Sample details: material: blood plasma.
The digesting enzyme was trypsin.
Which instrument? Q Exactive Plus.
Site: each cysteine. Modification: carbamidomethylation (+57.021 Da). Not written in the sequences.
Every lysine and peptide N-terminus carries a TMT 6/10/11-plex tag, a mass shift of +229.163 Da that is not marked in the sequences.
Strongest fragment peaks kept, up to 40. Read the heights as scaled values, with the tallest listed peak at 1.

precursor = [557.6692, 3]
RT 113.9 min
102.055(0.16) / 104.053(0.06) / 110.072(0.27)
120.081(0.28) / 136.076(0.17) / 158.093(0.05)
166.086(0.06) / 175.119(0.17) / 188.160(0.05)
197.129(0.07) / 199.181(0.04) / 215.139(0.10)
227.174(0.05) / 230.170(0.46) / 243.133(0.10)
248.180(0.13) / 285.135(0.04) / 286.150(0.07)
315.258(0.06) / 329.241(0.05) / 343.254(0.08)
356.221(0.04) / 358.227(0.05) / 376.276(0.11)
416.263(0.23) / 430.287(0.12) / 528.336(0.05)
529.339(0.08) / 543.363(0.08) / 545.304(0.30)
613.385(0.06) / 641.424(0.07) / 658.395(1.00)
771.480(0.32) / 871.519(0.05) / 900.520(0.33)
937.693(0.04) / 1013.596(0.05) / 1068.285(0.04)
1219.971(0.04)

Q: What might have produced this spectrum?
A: {"LSLDIELLELQR": 0.99}

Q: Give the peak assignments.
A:
m/z 102.055: imm. E
m/z 158.093: y1-NH3
m/z 175.119: y1
m/z 199.181: internal LL-CO
m/z 215.139: internal IE-CO
m/z 227.174: internal LL
m/z 230.170: intact tag
m/z 243.133: internal IE
m/z 286.150: y2-NH3
m/z 315.258: a1
m/z 343.254: b1
m/z 416.263: y3
m/z 430.287: b2
m/z 543.363: b3
m/z 545.304: y4
m/z 658.395: b4
m/z 771.480: b5
m/z 900.520: b6
m/z 1013.596: b7

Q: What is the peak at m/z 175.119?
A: The peak at m/z 175.119 is y1: the last residue (R), charge 1+.

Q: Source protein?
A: Complement component 4 binding protein alpha (LOC100855476, A0A8C0YYV5), residues 583 to 594; it is shared, with other genes numbering 3.